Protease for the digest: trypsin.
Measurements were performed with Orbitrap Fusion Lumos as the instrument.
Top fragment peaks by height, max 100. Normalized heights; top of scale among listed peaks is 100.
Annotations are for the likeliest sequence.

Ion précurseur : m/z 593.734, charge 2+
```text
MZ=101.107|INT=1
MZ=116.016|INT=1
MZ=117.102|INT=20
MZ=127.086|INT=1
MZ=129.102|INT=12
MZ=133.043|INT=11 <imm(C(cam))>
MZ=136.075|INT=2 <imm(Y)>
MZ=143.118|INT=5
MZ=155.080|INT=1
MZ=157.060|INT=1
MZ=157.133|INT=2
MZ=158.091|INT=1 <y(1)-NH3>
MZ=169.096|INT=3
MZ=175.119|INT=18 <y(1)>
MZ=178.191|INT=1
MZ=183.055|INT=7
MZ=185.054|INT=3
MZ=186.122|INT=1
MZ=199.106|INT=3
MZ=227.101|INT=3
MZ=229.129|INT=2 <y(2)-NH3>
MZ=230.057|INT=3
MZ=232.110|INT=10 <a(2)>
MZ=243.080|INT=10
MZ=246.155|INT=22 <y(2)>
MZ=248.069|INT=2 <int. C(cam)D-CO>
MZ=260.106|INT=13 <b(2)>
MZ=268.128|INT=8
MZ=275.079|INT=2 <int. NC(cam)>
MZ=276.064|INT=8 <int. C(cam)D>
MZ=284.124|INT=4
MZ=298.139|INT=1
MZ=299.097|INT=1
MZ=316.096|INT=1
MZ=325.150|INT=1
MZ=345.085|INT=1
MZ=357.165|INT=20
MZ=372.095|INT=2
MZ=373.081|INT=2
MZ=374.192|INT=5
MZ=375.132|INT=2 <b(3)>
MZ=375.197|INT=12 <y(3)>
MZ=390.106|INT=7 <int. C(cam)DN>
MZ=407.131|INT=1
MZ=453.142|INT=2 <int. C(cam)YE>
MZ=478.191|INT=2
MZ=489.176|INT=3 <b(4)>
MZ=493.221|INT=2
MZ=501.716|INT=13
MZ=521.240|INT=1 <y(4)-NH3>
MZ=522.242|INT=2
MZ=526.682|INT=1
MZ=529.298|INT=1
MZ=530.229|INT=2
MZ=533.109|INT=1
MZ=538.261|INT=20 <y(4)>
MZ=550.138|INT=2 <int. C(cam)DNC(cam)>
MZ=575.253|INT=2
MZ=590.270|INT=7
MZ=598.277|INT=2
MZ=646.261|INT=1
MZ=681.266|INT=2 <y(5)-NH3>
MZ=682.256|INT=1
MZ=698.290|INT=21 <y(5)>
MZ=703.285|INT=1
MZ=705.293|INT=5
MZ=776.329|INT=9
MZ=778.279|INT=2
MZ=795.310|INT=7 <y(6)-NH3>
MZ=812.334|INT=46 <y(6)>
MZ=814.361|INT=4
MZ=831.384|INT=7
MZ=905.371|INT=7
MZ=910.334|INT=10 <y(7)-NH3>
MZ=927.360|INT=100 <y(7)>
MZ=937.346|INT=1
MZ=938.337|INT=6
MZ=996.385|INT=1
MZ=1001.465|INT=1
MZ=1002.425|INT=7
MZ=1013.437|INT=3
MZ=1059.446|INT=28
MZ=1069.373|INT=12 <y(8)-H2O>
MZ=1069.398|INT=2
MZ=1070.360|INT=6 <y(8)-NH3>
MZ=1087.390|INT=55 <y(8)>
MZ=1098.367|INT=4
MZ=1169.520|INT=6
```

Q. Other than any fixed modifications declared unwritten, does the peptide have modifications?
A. Yes, namely carbamidomethylation on C2 and carbamidomethylation on C5.

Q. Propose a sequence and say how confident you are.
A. VC(cam)DNC(cam)YEAR
Assignment confidence: very high, 99%
Alternatives: none found

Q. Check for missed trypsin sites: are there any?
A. None were missed.

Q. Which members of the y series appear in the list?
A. y1, y2, y3, y4, y5, y6, y7 and y8.

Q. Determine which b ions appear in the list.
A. b2, b3 and b4.